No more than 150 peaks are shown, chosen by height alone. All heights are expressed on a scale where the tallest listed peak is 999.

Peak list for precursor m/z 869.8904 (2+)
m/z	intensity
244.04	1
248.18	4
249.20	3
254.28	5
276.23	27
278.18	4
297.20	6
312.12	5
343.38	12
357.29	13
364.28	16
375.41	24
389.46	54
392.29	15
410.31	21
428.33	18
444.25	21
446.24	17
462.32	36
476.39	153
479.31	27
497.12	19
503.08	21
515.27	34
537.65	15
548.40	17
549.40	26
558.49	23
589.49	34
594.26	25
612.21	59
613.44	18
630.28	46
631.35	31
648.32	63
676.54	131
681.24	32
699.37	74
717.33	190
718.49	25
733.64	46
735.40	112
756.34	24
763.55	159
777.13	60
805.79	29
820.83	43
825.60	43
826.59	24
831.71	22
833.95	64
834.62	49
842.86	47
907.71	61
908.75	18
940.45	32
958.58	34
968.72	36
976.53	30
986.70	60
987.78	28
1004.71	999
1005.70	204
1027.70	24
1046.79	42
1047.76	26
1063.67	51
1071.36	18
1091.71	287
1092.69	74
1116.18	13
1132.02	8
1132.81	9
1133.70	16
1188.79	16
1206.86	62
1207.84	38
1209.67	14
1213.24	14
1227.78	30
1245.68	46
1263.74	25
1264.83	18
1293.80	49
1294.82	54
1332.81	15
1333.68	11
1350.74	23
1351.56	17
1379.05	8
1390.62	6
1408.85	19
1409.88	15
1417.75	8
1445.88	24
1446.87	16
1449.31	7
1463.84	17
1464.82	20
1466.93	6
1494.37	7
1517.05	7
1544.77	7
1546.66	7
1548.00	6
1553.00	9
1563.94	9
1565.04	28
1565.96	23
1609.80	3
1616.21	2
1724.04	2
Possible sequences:
1. [Acetyl]-GSSGDSDSPGSSSLSLTR (70%)
Precursor neutral mass: 1737.766 Da
Interpreted peaks: y2 (276.23), y3 (389.46), y4 (476.39), y5 (589.49), y6 (676.54), y7 (763.55), y9 (907.71), y10 (1004.71), y10^2 (503.08), y11 (1091.71), y12 (1206.86), y13 (1293.80), y15^2 (733.64), y16^2 (777.13), b7 (648.32), b8 (735.40), b11 (976.53), b12 (1063.67), b14 (1263.74), b15 (1350.74), y10-H2O (986.70), b6-H2O (515.27), b7-H2O (630.28), b8-H2O (717.33), b11-H2O (958.58), b14-H2O (1245.68), b16-H2O (1445.88), b8-H2O isotope (718.49), y9 isotope (908.75), y10-H2O isotope (987.78), y10 isotope (1005.70), y11 isotope (1092.69), y12 isotope (1207.84), b14 isotope (1264.83), b15 isotope (1351.56), b16-H2O isotope (1446.87)

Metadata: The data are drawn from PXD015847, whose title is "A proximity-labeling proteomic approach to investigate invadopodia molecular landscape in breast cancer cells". Source species: Homo sapiens. Experimental condition: strain: MDA-MB-231; material: cells; extract: avidin pulldown of biotinylated proteins. Proteolysis: trypsin. The experiment used LTQ Orbitrap Velos as its mass spectrometer. Fragments were measured at unit resolution, so match them within 0.5 m/z.